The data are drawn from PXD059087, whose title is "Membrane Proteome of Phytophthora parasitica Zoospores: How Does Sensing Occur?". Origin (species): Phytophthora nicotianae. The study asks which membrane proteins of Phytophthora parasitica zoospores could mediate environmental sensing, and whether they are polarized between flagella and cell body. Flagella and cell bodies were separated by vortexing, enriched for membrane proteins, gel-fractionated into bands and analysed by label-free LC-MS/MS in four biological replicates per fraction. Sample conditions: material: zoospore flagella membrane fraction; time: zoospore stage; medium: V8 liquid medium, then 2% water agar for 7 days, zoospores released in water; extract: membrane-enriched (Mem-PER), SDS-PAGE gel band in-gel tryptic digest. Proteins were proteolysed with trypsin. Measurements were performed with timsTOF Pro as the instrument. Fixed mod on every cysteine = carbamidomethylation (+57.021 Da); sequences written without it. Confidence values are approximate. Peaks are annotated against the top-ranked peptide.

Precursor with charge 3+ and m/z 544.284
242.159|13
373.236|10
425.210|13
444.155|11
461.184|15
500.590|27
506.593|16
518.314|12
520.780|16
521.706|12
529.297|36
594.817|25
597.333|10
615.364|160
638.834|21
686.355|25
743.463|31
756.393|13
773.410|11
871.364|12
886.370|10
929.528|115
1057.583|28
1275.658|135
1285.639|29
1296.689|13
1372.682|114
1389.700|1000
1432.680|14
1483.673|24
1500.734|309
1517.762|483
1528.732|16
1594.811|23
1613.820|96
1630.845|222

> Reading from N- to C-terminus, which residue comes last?
R = arginine.

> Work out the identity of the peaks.
y4 518.31
y5 615.36
y6 743.46
y8 929.53
y9 1057.58
y9(2+) 529.30
y10(2+) 594.82
y11 1275.66
y12 1389.70
y13 1517.76
y13(3+) 506.59
y9-NH3(2+) 520.78
y12-NH3 1372.68
y12-H2O(2+) 686.36
y13-NH3 1500.73
b8-NH3 871.36
parent 1630.85
int. QNSM 461.18

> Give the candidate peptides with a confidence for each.
IQNSMQGEKPVLMR
Confidence: very high, 99%